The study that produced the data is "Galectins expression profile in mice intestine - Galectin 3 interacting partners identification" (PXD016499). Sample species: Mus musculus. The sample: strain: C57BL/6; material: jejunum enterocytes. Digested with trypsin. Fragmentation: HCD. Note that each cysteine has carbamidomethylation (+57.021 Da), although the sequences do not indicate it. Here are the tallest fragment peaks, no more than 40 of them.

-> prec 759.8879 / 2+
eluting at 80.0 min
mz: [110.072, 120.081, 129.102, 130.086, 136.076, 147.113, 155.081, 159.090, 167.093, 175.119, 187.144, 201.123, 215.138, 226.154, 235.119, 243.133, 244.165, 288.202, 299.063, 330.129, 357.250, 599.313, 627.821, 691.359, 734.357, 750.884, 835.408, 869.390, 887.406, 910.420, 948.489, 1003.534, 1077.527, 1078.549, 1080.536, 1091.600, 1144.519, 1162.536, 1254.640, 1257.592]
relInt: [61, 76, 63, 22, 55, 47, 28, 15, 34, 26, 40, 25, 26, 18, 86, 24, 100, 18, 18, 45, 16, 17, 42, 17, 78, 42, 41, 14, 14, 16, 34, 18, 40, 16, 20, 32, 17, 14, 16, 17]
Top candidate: HPGFEATFFQLPK
Confidence: almost certain
Error: -3.6 ppm
Share of listed intensity explained: 48%
Protein match: Suppressor of tumorigenicity 14 protein homolog (St14, P56677)
Precursor neutral mass: 1517.761 Da
Order taken from the database: G3-F8, F9-Q10
Marked peaks: y2 at 244.165 | b2 at 235.119 | imm. F at 120.081 | y1-H2O at 129.102 | imm. H at 110.072 | y1 at 147.113 | parent-H2O 2+ at 750.884 | internal PG at 155.081 | y1-NH3 at 130.086 | y2-H2O at 226.154 | b11-H2O at 1257.592 | b10-H2O at 1144.519 | y12 2+ at 691.359 | y3 at 357.250 | b8-H2O at 869.390 | b8 at 887.406 | b10 at 1162.536